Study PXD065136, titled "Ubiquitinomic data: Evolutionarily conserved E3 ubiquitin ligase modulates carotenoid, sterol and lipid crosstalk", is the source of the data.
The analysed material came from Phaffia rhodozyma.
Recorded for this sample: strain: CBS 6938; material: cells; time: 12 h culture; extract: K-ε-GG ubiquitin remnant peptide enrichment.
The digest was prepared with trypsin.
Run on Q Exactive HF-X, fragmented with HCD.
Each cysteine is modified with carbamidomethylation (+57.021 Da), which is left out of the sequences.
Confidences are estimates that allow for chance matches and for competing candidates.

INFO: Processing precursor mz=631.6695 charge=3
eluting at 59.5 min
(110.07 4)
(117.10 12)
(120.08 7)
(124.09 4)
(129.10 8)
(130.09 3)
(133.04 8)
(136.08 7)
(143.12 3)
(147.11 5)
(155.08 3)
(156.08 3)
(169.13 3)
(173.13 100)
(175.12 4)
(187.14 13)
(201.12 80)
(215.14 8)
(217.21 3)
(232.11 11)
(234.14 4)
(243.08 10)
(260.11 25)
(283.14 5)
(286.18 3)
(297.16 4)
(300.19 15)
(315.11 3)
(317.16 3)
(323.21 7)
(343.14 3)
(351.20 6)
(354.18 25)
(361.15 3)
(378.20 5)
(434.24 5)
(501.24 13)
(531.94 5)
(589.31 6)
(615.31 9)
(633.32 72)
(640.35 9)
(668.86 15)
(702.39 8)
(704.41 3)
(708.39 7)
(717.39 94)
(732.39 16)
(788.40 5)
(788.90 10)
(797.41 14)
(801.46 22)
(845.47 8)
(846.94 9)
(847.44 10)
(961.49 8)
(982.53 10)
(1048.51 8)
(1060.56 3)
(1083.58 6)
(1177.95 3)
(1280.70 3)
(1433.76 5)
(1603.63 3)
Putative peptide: TVVCPGPVTHLVPGTGSSK (prob. 99%)
Calculated monoisotopic mass: 1891.9826 Da
Matched intensity: 74%
Protein's organism: Phaffia rhodozyma
Residues the ladder does not order: T1-V2, P7-V8, P13-T15, G16-S17
Matched peaks: 147.11 y1+ +K; 234.14 y2+ +S; 378.20 y4+ +GS; 633.32 y7+ +PGT; 317.16 y7++; 732.39 y8+ +V; 845.47 y9+ +L; 982.53 y10+ +H; 1083.58 y11+ +T; 640.35 y13++ +PV; 668.86 y14++ +G; 1433.76 y15+ +P; 717.39 y15++; 797.41 y16++ +C; 531.94 y16+++; 846.94 y17++ +V; 201.12 b2+ +TV; 300.19 b3+ +V; 129.10 y1-H2O+; 130.09 y1-NH3+; 615.31 y7-H2O+; 708.39 y15-H2O++; 788.40 y16-H2O++; 788.90 y16-NH3++; 173.13 a2+; 155.08 int. PG; 232.11 int. VC-CO; 260.11 int. VC; 315.11 int. CPG; 351.20 int. PGPV; 589.31 int. PGPVTH; 110.07 Imm-H; 133.04 Imm-C(cam); 847.44 y17++ isotope